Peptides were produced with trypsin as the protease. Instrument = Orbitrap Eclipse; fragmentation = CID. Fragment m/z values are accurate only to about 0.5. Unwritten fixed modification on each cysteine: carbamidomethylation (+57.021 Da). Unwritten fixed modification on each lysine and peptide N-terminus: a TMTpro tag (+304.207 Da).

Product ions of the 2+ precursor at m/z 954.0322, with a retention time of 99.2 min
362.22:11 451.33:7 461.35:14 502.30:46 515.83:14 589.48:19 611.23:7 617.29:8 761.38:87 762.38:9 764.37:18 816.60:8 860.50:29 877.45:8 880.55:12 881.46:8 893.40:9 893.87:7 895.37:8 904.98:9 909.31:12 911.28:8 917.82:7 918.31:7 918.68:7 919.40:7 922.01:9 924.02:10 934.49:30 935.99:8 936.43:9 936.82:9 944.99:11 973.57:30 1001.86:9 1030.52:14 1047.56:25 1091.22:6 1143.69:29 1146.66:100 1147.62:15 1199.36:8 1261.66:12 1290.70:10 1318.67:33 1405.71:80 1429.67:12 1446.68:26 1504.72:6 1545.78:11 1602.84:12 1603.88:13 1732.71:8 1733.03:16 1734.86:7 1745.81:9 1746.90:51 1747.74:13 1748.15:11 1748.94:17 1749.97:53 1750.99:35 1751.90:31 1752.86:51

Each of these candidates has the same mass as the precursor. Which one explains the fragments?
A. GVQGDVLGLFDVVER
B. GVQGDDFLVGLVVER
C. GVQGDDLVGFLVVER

Chosen: A (GVQGDVLGLFDVVER). b and y ions that find a matching peak: 24 for A, 15 for B and 17 for C.

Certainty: near certain, 99%
Peak labels:
502.30 y4+
617.29 y5+
764.37 y6+
877.45 y7+
934.49 y8+
1047.56 y9+
1146.66 y10+
1261.66 y11+
1318.67 y12+
1446.68 y13+
1545.78 y14+
362.22 b1+
461.35 b2+
589.48 b3+
761.38 b5+
860.50 b6+
973.57 b7+
1143.69 b9+
1290.70 b10+
1405.71 b11+
1504.72 b12+
1733.03 b14+
1429.67 y13-NH3+
1030.52 b8+ or y9-NH3+
944.99 precursor-H2O++
762.38 b5+ isotope
1147.62 y10+ isotope